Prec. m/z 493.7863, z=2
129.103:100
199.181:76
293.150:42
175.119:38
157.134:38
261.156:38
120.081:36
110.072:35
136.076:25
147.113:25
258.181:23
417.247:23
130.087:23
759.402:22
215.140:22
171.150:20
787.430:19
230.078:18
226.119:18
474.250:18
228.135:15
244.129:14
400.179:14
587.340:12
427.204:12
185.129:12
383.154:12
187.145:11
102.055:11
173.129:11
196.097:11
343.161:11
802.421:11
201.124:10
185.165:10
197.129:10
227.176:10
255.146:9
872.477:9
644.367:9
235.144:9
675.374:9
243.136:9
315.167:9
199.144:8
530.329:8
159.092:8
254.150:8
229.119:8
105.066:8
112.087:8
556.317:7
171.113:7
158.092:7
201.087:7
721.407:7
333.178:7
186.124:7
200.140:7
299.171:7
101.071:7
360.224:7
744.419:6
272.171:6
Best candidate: LLDNLGVNK selected as M+1
P(correct): 90%
Other possibilities: nothing close
Mods: none | Calculated monoisotopic mass: 984.5604 Da | Bond coverage: 8 of 8 | Measured neutral mass: 985.558 Da (M+1 peak) | Residues whose order the peaks leave open: none
Assignments:
y1-H2O 129.10
y1-NH3 130.09
y1 147.11
a2 199.18
b2 227.18
y2-NH3 244.13
y2 261.16
internal LDN 343.16
y3 360.22
y4 417.25
y5 530.33
y6 644.37
y7 759.40
y8 872.48

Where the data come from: Organism(s): Neurospora crassa. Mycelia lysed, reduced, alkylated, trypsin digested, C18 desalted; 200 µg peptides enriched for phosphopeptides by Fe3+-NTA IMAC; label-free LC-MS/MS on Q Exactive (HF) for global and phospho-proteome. Experimental condition: strain: FGSC 2489; genotype: wild type; medium: Vogel's salts, pre-grown on 2% sucrose; treatment: D-galacturonic acid + L-rhamnose; dose: 1 mM each; time: 2 minute. The proteins underwent trypsin digestion.